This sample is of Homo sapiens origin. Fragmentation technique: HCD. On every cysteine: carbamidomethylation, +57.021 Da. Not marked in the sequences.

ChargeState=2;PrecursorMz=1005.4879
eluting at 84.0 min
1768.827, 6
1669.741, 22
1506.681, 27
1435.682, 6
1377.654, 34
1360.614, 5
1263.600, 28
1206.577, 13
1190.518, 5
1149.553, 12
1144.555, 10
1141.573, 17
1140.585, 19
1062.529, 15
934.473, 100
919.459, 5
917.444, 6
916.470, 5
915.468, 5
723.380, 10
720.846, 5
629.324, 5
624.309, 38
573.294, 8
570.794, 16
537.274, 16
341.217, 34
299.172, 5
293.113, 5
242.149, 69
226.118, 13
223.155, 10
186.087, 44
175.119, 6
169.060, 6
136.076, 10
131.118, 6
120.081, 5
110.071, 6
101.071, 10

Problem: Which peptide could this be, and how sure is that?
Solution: IQVYENGGSQPNVSSQFR
Probability: 0.99

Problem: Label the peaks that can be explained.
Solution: 101.071: Imm-Q, 120.081: Imm-F, 136.076: Imm-Y, 175.119: y1, 226.118: internal-QP, 242.149: b2, 293.113: internal-YE, 341.217: b3, 537.274: y4, 624.309: y5, 723.380: y6, 916.470: y8-H2O, 917.444: y8-NH3, 934.473: y8, 1062.529: y9, 1149.553: y10, 1206.577: y11, 1263.600: y12, 1360.614: y13-NH3, 1377.654: y13, 1506.681: y14, 1669.741: y15, 1768.827: y16

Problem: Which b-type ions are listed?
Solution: b2 and b3.